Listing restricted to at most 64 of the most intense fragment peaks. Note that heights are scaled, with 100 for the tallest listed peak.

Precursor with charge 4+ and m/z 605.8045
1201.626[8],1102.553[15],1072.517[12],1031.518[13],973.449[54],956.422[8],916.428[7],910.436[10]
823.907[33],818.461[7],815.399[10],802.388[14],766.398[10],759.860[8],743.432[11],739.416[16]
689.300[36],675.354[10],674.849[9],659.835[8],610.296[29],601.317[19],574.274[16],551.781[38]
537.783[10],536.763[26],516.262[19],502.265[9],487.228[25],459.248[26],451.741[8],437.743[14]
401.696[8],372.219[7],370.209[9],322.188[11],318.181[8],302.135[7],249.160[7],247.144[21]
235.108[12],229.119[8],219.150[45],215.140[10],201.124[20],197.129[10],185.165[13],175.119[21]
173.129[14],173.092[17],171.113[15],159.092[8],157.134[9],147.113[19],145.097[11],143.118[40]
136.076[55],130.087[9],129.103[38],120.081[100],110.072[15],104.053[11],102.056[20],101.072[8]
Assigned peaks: 120.081 imm. F, 136.076 imm. Y, 973.449 y8, 143.118 AV-CO internal, 551.781 b9^2+, 689.300 y5, 610.296 y10^2+, 459.248 y3, 536.763 y9^2+, 487.228 y8^2+, 175.119 y1, 247.144 b6^3+, 201.124 ID-CO internal, 102.056 imm. E, 516.262 b8^2+, 601.317 b10^2+, 574.274 y4, 739.416 b6, 1102.553 b9, 110.072 imm. H, 171.113 AV internal, 802.388 y6, 1031.518 b8, 1072.517 y9, 322.188 y2, 675.354 b11^2+ isotope, 674.849 b11^2+, 370.209 b6^2+, 502.265 b13^3+, 451.741 b7^2+, 956.422 y8-NH3, 318.181 AVF internal, 401.696 y6^2+, 229.119 ID internal, 659.835 y11^2+, 1201.626 b10, 916.428 y7
Suggested sequence: LKRPEDYEAVFVGNIDDHFR
Conf.: 0.99
Runners-up: nothing close
Modifications: none
Theoretical neutral mass: 2419.1921 Da
Explained intensity: 68%
Backbone bonds with an ion: 14 of 19
Source protein: U3 small nucleolar RNA-associated protein 25 homolog (UTP25, Q68CQ4)
Location: 407-426
Precursor neutral mass: 2419.189 Da
Residues whose order the peaks leave open: L1-D6

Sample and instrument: The specimen is from Homo sapiens. Experimental condition: material: bladder tissue; method: LC-MS/MS, Q Exactive HF. Which fragmentation method? HCD.